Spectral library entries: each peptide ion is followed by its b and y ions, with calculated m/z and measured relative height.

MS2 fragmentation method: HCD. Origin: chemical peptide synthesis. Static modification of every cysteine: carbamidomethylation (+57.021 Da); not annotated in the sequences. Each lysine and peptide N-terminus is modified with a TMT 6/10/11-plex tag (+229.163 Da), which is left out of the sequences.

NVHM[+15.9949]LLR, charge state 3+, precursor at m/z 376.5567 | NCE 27
175.1190;170 "y1"
274.6649;10 "y4(2+)"
288.2030;120 "y2"
290.6739;650 "b3(2+)"
343.1943;90 "y5(2+)"
344.2131;300 "b1"
364.1916;210 "b4(2+)"
392.7285;10 "y6(2+)"
401.2871;360 "y3"
420.7336;50 "b5(2+)"
443.2816;1000 "b2"
548.3225;210 "y4"
580.3405;70 "b3"
685.3814;10 "y5"

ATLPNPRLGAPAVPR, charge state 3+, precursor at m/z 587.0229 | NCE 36
175.1190;340 "y1"
270.1686;100 "y5(2+)"
272.1717;280 "y2"
301.2073;160 "b1"
371.2401;30 "y3"
402.2550;240 "b2"
442.2773;30 "y4"
468.7905;10 "y9(2+)"
490.2979;250 "b7(2+)"
515.3391;730 "b3"
517.3169;260 "y10(2+)"
539.3300;380 "y5"
546.8400;20 "b8(2+)"
575.3507;50 "b9(2+)"
610.3671;80 "y6"
610.8693;320 "b10(2+)"
612.3918;40 "b4"
622.8647;210 "y12(2+)"
659.3956;70 "b11(2+)"
667.3886;510 "y7"
679.4068;110 "y13(2+)"
694.9142;1000 "b12(2+)"
726.4348;560 "b5"
729.9306;280 "y14(2+)"
744.4484;720 "b13(2+)"
780.4727;530 "y8"
792.9748;140 "b14(2+)"
823.4875;10 "b6"
1220.7313;20 "b10"
1244.7222;10 "y12"
1388.8212;40 "b12"

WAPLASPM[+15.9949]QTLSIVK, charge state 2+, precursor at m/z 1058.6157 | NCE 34
376.2757;450 "y1"
416.2495;560 "b1"
475.3441;270 "y2"
487.2866;1000 "b2"
584.3394;30 "b3"
588.4282;100 "y3"
631.3730;50 "y9(2+)"
675.4603;190 "y4"
697.4235;180 "b4"
768.4606;250 "b5"
788.5443;80 "y5"
815.4760;60 "y13(2+)"
850.9946;30 "y14(2+)"
855.4926;270 "b6"
889.5920;50 "y6"
1017.6506;70 "y7"
1261.7388;60 "y9"
1348.7708;40 "y10"
1419.8079;20 "y11"
1629.9447;30 "y13"

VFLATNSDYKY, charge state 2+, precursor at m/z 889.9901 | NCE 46
329.2386;1000 "b1"
476.3070;950 "b2"
539.3391;250 "y2"
589.3911;440 "b3"
660.4282;210 "b4"
702.4024;190 "y3"
761.4759;60 "b5"
817.4293;20 "y4"
875.5188;30 "b6"
904.4614;30 "y5"
1018.5043;20 "y6"
1077.5778;50 "b8"
1119.5520;10 "y7"
1190.5891;20 "y8"

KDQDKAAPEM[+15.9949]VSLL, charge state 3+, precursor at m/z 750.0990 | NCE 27
132.1019;51 "y1"
245.1860;256 "y2"
332.2180;51 "y3"
351.7312;410 "b2(2+)"
473.2739;282 "b4(2+)"
587.4281;51 "b1"
651.9029;77 "b5(2+)"
687.4214;205 "b6(2+)"
702.4550;26 "b2"
722.9400;1000 "b7(2+)"
771.4664;26 "b8(2+)"
804.4172;128 "y7"
835.9877;282 "b9(2+)"
909.5054;333 "b10(2+)"
945.5406;103 "b4"
959.0396;410 "b11(2+)"
1002.5556;282 "b12(2+)"
1059.0977;77 "b13(2+)"

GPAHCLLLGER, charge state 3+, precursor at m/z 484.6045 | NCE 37
175.1190;200 "y1"
287.1917;110 "b1"
296.6739;310 "b4(2+)"
304.1616;10 "y2"
361.1830;150 "y3"
376.6892;330 "b5(2+)"
384.2444;50 "b2"
433.2312;90 "b6(2+)"
455.2816;1000 "b3"
474.2671;280 "y4"
489.7733;20 "b7(2+)"
499.2660;20 "y8(2+)"
587.3511;380 "y5"
592.3405;270 "b4"
700.4352;290 "y6"
752.3711;10 "b5"
860.4658;280 "y7"
997.5248;10 "y8"

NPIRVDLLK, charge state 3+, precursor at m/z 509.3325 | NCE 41
344.2131;950 "b1"
355.7292;260 "b4(2+)"
376.2757;660 "y1"
405.2634;20 "b5(2+)"
441.2659;130 "b2"
462.7769;1000 "b6(2+)"
486.8238;20 "y6(2+)"
489.3598;490 "y2"
519.3189;80 "b7(2+)"
543.3658;20 "y7(2+)"
554.3500;200 "b3"
575.8609;60 "b8(2+)"
591.8922;280 "y8(2+)"
602.4438;570 "y3"
710.4510;10 "b4"
717.4708;260 "y4"
816.5392;160 "y5"
924.5464;70 "b6"
1037.6305;20 "b7"
1150.7146;20 "b8"

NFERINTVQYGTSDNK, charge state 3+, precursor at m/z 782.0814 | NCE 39
344.2131;258 "b1"
376.2757;452 "y1"
388.7163;161 "b4(2+)"
490.3187;1000 "y2"
502.2798;81 "b6(2+)"
552.8036;210 "b7(2+)"
602.3378;161 "b8(2+)"
605.3456;226 "y3"
620.3242;226 "b3"
666.3671;339 "b9(2+)"
692.3776;306 "y4"
747.8987;65 "b10(2+)"
793.4253;161 "y5"
826.9333;32 "b12(2+)"
850.4468;403 "y6"
927.9628;48 "b14(2+)"
1003.5522;32 "b6"
1013.5101;161 "y7"
1141.5687;65 "y8"
1203.6683;32 "b8"
1331.7269;32 "b9"

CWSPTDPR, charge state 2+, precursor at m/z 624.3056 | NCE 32
175.1190;80 "y1"
272.1717;1000 "y2"
390.2009;70 "b1"
576.2802;50 "b2"
663.3122;90 "b3"
861.4127;10 "b5"
976.4396;640 "b6"

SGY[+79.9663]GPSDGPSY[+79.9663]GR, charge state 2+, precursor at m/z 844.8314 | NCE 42
175.1190;240 "y1"
232.1404;120 "y2"
317.2022;170 "b1"
374.2237;200 "b2"
475.1701;90 "y3"
617.2534;140 "b3"
659.2549;100 "y5"
674.2748;170 "b4"
716.2763;1000 "y6"
831.3033;40 "y7"
858.3596;40 "b6"
973.3865;260 "b7"
1030.4081;80 "b8"
1072.4095;50 "y10"

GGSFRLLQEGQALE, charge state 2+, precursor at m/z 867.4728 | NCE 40
148.0604;200 "y1"
261.1445;180 "y2"
287.1917;90 "b1"
344.2131;80 "b2"
431.2452;120 "b3"
544.8243;160 "b8(2+)"
578.3136;70 "b4"
609.3456;270 "b9(2+)"
637.8564;250 "b10(2+)"
701.8857;1000 "b11(2+)"
734.4147;110 "b5"
737.4042;240 "b12(2+)"
793.9462;70 "b13(2+)"
960.5828;50 "b7"
1088.6414;40 "b8"
1217.6840;80 "b9"
1274.7054;70 "b10"
1402.7640;40 "b11"

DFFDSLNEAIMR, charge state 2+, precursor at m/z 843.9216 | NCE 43
175.1190;800 "y1"
306.1594;220 "y2"
345.1971;1000 "b1"
419.2435;70 "y3"
490.2806;380 "y4"
492.2656;300 "b2"
619.3232;140 "y5"
639.3340;240 "b3"
733.3661;80 "y6"
754.3609;750 "b4"
841.3929;600 "b5"
933.4822;550 "y8"
954.4770;180 "b6"
1048.5092;90 "y9"
1068.5199;180 "b7"
1342.6460;180 "y11"